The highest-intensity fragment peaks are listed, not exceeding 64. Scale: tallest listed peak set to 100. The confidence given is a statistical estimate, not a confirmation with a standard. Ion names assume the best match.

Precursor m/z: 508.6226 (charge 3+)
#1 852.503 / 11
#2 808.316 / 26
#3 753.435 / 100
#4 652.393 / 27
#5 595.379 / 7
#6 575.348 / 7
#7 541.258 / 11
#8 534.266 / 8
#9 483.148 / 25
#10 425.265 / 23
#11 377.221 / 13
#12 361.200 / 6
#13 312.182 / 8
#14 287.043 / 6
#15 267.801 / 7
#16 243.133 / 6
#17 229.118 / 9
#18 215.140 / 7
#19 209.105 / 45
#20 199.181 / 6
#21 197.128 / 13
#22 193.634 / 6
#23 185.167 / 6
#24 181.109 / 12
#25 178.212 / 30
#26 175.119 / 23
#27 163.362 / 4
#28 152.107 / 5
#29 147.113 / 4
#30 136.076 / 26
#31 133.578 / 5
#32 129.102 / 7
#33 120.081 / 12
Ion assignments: y7 at 753.435; y6 at 652.393; y3 at 425.265; y1 at 175.119; internal-LT-18 at 197.128; y7^2+ at 377.221; y8 at 852.503; b5-18 at 541.258; internal-DL at 229.118; y2 at 312.182; internal-LT at 215.140; y5 at 595.379
Potential peptides: {"QLTTDLVTGAVLHR": "99%"}
Modifications: none
Chemical formula: C66H114N20O21
Precursor error: -0.5 ppm
Backbone bonds with an ion: 7 of 13
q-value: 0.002
Protein match: Uncharacterized protein LOC113494984 (LOC113494984, A0A7E5VLZ2)
Location: 145-158
Species: Trichoplusia ni
Neutral mass: 1522.846 Da
Order not shown by the fragments: Q1-L6, A10-V11

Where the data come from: The study covers Spodoptera frugiperda and Trichoplusia ni. Recorded for this sample: strain: High Five; material: cells; extract: tryptic peptides, high pH reversed-phase prefractionated; method: MaxQuant Andromeda peak list, HCD FTMS. The proteins underwent trypsin digestion. Charge deconvolution was applied to those fragments whose charge was readable.